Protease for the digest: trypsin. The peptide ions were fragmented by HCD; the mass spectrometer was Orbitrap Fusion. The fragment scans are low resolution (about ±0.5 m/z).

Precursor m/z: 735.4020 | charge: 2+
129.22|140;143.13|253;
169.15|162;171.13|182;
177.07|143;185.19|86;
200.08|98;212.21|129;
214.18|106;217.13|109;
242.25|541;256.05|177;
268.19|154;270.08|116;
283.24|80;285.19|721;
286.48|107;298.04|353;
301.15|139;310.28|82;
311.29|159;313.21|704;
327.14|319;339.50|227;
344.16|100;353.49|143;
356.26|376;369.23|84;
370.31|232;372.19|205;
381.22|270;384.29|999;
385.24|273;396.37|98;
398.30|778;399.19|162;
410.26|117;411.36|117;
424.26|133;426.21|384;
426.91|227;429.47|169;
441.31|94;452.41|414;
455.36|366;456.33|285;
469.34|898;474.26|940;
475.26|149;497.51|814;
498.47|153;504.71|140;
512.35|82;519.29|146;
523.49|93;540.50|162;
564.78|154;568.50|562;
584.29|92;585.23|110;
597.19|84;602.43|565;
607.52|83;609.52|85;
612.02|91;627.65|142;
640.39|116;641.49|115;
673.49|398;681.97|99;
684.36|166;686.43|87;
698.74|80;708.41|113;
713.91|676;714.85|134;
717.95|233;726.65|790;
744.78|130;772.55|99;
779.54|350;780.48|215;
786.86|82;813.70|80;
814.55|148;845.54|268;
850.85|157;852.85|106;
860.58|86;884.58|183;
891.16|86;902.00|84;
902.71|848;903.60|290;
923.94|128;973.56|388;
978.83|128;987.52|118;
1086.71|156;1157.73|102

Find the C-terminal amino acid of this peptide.
A, that is, alanine.

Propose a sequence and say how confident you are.
AVAAALAGTAAKPAESA - high

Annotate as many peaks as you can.
a2 = 143.13, b2 = 171.13, y2 = 177.07, a3 = 214.18, b3 = 242.25, b4 = 313.21, b5 = 384.29, b5 isotope = 385.24, y5 = 474.26, y5 isotope = 475.26, b6 = 497.51, b6 isotope = 498.47, a7 = 540.50, b7 = 568.50, y6 = 602.43, b8-H2O = 607.52, y7 = 673.49, precursor-H2O++ = 726.65, b10-H2O = 779.54, b10-H2O isotope = 780.48, y9 = 845.54, y10 = 902.71, y10 isotope = 903.60, y11 = 973.56, y12 = 1086.71, y13 = 1157.73